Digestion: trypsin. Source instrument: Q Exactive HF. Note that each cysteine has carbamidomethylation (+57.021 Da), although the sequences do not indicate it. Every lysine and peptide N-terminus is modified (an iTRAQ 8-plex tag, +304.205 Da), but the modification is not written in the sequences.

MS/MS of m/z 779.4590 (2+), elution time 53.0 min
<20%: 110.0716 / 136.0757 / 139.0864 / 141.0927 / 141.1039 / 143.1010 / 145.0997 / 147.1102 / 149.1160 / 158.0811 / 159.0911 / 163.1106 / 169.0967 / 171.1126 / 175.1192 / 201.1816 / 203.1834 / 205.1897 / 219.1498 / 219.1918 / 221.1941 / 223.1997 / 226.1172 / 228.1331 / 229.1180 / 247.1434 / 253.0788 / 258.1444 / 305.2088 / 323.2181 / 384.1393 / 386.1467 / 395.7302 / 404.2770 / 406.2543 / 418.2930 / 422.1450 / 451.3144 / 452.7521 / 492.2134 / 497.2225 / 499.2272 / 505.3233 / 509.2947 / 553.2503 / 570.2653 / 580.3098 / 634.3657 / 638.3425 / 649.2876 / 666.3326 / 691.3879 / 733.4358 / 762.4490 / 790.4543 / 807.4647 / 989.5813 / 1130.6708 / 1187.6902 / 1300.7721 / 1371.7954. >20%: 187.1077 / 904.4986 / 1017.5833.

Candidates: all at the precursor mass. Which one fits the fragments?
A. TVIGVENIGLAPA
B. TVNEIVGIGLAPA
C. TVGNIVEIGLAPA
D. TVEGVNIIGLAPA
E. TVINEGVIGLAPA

D (TVEGVNIIGLAPA). In terms of matched b and y ions, the counts are 9 for A, 9 for B, 9 for C, 13 for D and 9 for E.

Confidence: 0.99
Assigned peaks: 169.0967 -> y2-H2O; 171.1126 -> int(IG); 187.1077 -> y2; 228.1331 -> int(NI); 229.1180 -> int(VE); 258.1444 -> y3; 305.2088 -> whole tag; 406.2543 -> b1; 505.3233 -> b2; 634.3657 -> b3; 691.3879 -> b4; 790.4543 -> b5; 904.4986 -> b6; 989.5813 -> a7; 1017.5833 -> b7; 1130.6708 -> b8; 1187.6902 -> b9; 1300.7721 -> b10; 1371.7954 -> b11